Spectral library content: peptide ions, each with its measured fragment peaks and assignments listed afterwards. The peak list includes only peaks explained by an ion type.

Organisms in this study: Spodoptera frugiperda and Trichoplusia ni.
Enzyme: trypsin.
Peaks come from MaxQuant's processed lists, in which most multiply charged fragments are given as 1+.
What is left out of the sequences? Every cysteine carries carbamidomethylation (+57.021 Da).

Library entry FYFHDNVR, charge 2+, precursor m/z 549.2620
{120.081, 175} "imm F", {136.076, 238} "imm Y", {175.119, 148} "y1", {283.145, 427} "a2", {311.138, 154} "b2", {320.663, 274} "y5²⁺",
{388.233, 48} "y3", {475.730, 143} "y7²⁺", {486.226, 29} "y4-NH3", {503.258, 240} "y4", {640.318, 454} "y5", {787.385, 999} "y6",
{950.457, 133} "y7"
Confidence: 99%

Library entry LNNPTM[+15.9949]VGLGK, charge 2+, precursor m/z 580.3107
{129.102, 34} "y1-H2O", {147.113, 39} "y1", {184.109, 34} "int. NP-CO", {186.123, 22} "y2-H2O", {200.139, 56} "a2", {201.099, 14} "int. NN-CO",
{204.135, 127} "y2", {211.108, 123} "b2-NH3", {212.104, 29} "int. NP", {228.135, 424} "b2", {229.094, 72} "int. NN", {317.219, 37} "y3",
{325.152, 70} "b3-NH3", {342.178, 100} "b3", {346.145, 23} "int. PTM[+15.9949]", {374.239, 150} "y4", {445.213, 25} "int. PTM[+15.9949]V", {457.743, 24} "y9-H2O²⁺",
{473.309, 108} "y5", {502.234, 13} "int. PTM[+15.9949]VG", {515.255, 28} "y10-NH3²⁺", {556.348, 34} "y6-CH4SO", {571.797, 22} "parent-NH3²⁺", {615.322, 23} "int. PTM[+15.9949]VGL",
{620.346, 79} "y6", {657.397, 41} "y7-CH4SO", {721.390, 136} "y7", {754.448, 329} "y8-CH4SO", {800.434, 61} "y8-H2O", {818.445, 999} "y8",
{868.491, 165} "y9-CH4SO", {915.461, 25} "y9-NH3", {932.487, 420} "y9", {982.532, 14} "y10-CH4SO"
Confidence: 99%

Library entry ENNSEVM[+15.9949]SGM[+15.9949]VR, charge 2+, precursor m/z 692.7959
{175.119, 311} "y1", {226.083, 177} "b2-H2O", {244.094, 188} "b2", {340.126, 298} "b3-H2O", {391.163, 91} "int. VM[+15.9949]SG", {427.156, 151} "b4-H2O",
{478.243, 137} "y4", {501.281, 170} "y5-CH4SO", {565.275, 610} "y5", {648.309, 952} "y6-CH4SO", {712.313, 999} "y6", {747.383, 875} "y7-CH4SO",
{811.380, 631} "y7", {940.420, 109} "y8", {963.459, 333} "y9-CH4SO", {1027.447, 344} "y9"
Confidence: 99%